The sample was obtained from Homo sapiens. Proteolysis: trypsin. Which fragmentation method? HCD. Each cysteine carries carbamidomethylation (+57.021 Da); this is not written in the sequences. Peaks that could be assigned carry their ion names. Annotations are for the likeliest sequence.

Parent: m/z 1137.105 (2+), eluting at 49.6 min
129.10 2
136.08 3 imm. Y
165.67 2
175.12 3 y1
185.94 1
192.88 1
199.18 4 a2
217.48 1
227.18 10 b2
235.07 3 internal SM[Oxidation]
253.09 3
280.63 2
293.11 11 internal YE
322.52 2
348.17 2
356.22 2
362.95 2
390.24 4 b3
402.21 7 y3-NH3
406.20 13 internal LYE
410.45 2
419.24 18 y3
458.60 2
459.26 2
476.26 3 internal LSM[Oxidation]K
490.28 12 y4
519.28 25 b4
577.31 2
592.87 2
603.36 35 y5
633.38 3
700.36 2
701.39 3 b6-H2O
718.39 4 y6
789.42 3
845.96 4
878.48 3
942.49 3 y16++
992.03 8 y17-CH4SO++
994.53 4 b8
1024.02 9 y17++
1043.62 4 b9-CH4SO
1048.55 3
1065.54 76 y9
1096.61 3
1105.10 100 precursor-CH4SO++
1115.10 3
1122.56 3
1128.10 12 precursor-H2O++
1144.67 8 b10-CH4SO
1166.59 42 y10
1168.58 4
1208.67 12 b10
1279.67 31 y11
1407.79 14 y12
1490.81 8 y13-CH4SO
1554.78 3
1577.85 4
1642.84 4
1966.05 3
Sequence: ILYELSM[Oxidation]KLTPSYDLAPFR (0.99)
Formula: C106H165N23O30S; Explained intensity: 87%; Cleavages seen: 12 of 18; From protein: Peroxisomal sarcosine oxidase (PIPOX, Q9P0Z9); Residues: 360-378; Protein's organism: Homo sapiens; Observed mass: 2272.195 Da